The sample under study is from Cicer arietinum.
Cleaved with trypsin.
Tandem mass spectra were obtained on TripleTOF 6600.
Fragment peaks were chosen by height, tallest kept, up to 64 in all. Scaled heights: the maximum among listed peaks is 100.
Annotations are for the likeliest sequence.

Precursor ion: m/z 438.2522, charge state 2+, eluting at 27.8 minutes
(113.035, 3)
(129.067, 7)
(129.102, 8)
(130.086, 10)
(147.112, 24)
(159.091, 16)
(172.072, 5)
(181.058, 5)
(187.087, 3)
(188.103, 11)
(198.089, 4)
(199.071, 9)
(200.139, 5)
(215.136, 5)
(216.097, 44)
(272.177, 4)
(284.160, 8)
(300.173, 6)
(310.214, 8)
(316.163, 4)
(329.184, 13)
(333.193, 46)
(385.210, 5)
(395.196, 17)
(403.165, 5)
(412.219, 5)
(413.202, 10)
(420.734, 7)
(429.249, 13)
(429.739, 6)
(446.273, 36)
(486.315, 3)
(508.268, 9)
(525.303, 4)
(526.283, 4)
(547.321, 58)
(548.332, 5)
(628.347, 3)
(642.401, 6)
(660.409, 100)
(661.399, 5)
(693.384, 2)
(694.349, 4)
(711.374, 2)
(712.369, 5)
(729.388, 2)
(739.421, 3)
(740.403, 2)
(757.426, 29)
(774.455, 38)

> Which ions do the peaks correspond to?
147.11 = y1, 333.19 = y2, 446.27 = y3, 547.32 = y4, 660.41 = y5, 774.46 = y6, 216.10 = b2, 329.18 = b3, 729.39 = b6, 129.10 = y1-H2O, 130.09 = y1-NH3, 316.16 = y2-NH3, 642.40 = y5-H2O, 757.43 = y6-NH3, 198.09 = b2-H2O, 199.07 = b2-NH3, 412.22 = b4-H2O, 413.20 = b4-NH3, 525.30 = b5-H2O, 526.28 = b5-NH3, 711.37 = b6-H2O, 712.37 = b6-NH3, 188.10 = a2, 429.25 = parent-H2O++, 429.74 = parent-NH3++, 159.09 = immonium W

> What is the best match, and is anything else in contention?
- TNLTLWK	very high

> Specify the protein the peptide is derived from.
Flavanone 4-reductase (LOC101491984, A0A1S2Y4J1), residues 56 to 62.

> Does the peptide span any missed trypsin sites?
There are none.